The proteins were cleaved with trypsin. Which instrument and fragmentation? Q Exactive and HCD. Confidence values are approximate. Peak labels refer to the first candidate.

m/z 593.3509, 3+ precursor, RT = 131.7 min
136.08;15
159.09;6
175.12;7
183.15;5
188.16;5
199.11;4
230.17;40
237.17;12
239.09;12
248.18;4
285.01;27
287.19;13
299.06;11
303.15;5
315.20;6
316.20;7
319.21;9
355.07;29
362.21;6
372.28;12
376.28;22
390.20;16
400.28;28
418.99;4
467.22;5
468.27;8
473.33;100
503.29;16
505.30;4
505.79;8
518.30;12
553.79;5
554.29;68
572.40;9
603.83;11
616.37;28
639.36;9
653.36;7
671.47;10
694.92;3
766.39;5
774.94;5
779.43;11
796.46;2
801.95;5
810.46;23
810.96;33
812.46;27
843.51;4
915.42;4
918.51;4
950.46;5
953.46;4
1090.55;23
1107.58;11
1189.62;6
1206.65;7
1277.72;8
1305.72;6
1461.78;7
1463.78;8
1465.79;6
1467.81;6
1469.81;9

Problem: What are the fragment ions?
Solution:
mz,ion
473.33,y2
554.29,b7 2+
230.17,tag ion
616.37,b3
1090.55,b7-NH3
376.28,y1
390.20,b1
503.29,b2
136.08,immonium Y
237.17,y2 2+
1107.58,b7
603.83,b8 2+
779.43,b4
671.47,y4
572.40,y3
1277.72,a9
468.27,b5 2+
653.36,b9 2+
1206.65,b8
362.21,a1
1305.72,b9
1189.62,b8-NH3
843.51,y6
918.51,b5-NH3
694.92,y10 2+

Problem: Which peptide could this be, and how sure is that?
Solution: [+229.1629]-C[+57.0215]LLYRGDVVPK[+229.1629]
Probability: 0.99
Runners-up: -

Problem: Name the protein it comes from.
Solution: Tubulin alpha chain-like 3 (TUBAL3, A6NHL2), residues 323 to 333; it is shared, with other genes numbering 4.